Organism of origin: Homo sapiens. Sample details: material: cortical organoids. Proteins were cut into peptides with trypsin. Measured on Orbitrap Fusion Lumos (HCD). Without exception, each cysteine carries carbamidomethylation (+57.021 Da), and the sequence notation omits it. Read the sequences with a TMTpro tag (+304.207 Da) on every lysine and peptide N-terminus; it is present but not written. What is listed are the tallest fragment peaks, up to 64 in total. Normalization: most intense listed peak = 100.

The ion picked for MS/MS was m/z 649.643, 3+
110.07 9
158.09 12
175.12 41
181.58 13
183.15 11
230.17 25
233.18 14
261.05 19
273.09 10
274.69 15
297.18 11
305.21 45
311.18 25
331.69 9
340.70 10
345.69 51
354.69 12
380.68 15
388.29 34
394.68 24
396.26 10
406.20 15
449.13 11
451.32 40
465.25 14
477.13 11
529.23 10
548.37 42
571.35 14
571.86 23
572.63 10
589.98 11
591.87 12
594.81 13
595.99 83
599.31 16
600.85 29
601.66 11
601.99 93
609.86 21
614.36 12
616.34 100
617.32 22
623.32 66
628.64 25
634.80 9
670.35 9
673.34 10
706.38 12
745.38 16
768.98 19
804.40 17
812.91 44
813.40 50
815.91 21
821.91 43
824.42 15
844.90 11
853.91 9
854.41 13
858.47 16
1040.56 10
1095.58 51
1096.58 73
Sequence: CRS[Phospho]PGM[Oxidation]LEPLGSSR (0.99)
Mods: phosphorylation on S3 and oxidation on M6
Elemental formula: C70[13C]7H133N22[15N]2O28PS2
Calculated monoisotopic mass: 1945.9076 Da
Intensity explained: 27%
Bond coverage: 8 of 13
Protein match: Serine/arginine repetitive matrix protein 2 (SRRM2, Q9UQ35)
Position in protein: 2130-2143
Species: Homo sapiens
Neutral mass: 1945.907 Da
Order not shown by the fragments: P4-M6, P9-L10, G11-S13
Peak annotations: y1-NH3 158.09, y1 175.12, tag ion 305.21, b2 2+ 311.18, b3-H3PO4 2+ 345.69, b3 2+ 394.68, y4 406.20, b1 465.25, y6-NH3 599.31, y6 616.34, y7 745.38, y8 858.47, y11-CH4SO 1095.58